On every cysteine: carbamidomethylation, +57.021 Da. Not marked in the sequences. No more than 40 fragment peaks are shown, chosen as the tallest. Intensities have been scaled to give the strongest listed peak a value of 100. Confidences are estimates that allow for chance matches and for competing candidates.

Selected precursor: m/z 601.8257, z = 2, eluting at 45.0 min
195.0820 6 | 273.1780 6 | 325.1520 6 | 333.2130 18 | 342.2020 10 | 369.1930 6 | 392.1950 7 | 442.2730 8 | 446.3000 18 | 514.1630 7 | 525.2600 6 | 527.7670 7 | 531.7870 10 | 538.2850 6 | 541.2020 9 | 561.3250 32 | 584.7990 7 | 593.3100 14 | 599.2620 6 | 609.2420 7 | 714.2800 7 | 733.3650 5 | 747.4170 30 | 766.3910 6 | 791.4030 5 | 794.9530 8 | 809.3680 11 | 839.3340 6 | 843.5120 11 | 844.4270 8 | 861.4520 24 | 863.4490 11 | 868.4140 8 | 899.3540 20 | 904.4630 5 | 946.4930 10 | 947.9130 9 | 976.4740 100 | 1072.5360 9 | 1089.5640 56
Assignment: ILDNWDLSVK
Chance of being right: 99%
Modified residues: none
Molecular formula: C55H87N13O17
Mass error: +2.1 ppm
Share of listed intensity explained: 58%
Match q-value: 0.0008
Observed mass: 1201.637 Da
Stretches of unproven order: S8-K10
Peak labels:
976.4740 → y8
1089.5640 → y9
561.3250 → y5
747.4170 → y6
861.4520 → y7
446.3000 → y4
333.2130 → y3
593.3100 → prec-NH3²⁺
342.2020 → b3
1072.5360 → y9-NH3
844.4270 → y7-NH3

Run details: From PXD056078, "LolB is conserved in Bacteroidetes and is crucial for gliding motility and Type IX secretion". Source organism: Flavobacterium johnsoniae. Enzyme: trypsin. For these measurements the instrument was timsTOF Pro.